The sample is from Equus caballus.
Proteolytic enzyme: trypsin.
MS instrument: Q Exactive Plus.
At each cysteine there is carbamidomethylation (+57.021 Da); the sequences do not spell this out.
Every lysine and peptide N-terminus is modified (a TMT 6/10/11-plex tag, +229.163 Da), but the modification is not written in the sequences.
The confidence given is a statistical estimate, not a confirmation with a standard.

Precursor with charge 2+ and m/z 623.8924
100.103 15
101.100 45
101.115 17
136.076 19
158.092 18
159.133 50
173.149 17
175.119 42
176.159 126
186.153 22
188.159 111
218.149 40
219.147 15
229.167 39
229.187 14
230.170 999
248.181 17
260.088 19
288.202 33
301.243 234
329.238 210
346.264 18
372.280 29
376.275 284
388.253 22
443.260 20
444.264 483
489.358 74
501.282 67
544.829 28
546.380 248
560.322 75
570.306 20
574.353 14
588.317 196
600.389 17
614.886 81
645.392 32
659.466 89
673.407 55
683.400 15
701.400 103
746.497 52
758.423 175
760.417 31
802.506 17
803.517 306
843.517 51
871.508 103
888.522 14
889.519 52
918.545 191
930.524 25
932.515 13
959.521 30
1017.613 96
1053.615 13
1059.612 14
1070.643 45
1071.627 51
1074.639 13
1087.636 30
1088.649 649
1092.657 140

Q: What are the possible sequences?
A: VDGSLGLK (prob. 99%)

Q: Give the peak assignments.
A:
- y1 +K, 376.28
- y2 +L, 489.36
- y3 +G, 546.38
- y4 +L, 659.47
- y5 +S, 746.50
- y6 +G, 803.52
- y7 +D, 918.55
- b1 +V, 329.24
- b2 +D, 444.26
- b3 +G, 501.28
- b4 +S, 588.32
- b5 +L, 701.40
- b6 +G, 758.42
- b7 +L, 871.51
- b4-H2O, 570.31
- a1, 301.24
- a4, 560.32
- a5, 673.41
- a7, 843.52
- prec-H2O^2, 614.89
- DGS internal, 260.09
- intact tag, 230.17

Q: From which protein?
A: BPI fold containing family A member 2 (BPIFA2, F7DU87), residues 96 to 103; the same sequence is also encoded elsewhere (other genes: 1).

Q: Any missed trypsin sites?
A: None.

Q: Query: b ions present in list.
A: b1, b2, b3, b4, b5, b6 and b7.

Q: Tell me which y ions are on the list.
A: y1, y2, y3, y4, y5, y6 and y7.